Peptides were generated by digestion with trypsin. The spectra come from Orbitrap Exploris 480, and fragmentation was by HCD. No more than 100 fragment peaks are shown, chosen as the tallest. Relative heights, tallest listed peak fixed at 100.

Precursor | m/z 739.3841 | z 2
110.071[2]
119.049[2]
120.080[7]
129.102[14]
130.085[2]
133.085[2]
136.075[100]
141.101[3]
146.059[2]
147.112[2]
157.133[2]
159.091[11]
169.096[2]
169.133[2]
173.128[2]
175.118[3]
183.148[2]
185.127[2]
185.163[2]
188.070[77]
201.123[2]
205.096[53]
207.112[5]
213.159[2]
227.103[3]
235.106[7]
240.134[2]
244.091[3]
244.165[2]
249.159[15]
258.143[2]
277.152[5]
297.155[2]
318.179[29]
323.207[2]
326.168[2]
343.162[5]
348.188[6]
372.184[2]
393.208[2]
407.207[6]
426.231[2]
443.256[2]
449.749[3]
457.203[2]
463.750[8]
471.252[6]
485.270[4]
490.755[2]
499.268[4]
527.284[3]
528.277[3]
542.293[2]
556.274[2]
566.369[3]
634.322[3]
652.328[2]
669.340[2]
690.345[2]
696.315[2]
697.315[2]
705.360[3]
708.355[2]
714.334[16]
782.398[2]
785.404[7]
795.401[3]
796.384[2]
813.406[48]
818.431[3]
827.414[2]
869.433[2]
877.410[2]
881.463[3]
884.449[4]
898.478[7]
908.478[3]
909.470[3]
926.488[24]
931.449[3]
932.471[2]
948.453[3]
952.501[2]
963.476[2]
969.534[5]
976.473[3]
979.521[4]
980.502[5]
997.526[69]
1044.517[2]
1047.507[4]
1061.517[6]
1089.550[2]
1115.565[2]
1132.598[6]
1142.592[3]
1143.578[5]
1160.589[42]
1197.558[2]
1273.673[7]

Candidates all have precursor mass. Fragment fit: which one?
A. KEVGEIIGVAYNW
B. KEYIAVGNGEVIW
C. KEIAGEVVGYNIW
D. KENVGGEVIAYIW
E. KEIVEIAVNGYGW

D, sequence KENVGGEVIAYIW.

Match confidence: confident
Interpreted peaks: 136.075 = Imm-Y, 157.133 = internal IA-CO, 159.091 = Imm-W, 185.127 = internal IA, 185.163 = internal VI-CO, 205.096 = y1, 207.112 = internal AY-CO, 213.159 = internal VI, 235.106 = internal AY, 240.134 = b2-H2O, 244.091 = internal EN, 249.159 = internal YI-CO, 258.143 = b2, 277.152 = internal YI, 318.179 = y2, 343.162 = internal ENV, 348.188 = internal IAY, 372.184 = b3, 407.207 = b8++, 443.256 = a4, 463.750 = b9++, 471.252 = b4, 490.755 = b10-NH3++, 499.268 = b10++, 528.277 = b5, 697.315 = b7-NH3, 714.334 = b7, 795.401 = b8-H2O, 796.384 = b8-NH3, 813.406 = b8, 908.478 = b9-H2O, 909.470 = b9-NH3, 926.488 = b9, 932.471 = y8-H2O, 969.534 = a10, 979.521 = b10-H2O, 980.502 = b10-NH3, 997.526 = b10, 1132.598 = a11, 1142.592 = b11-H2O, 1160.589 = b11, 1273.673 = b12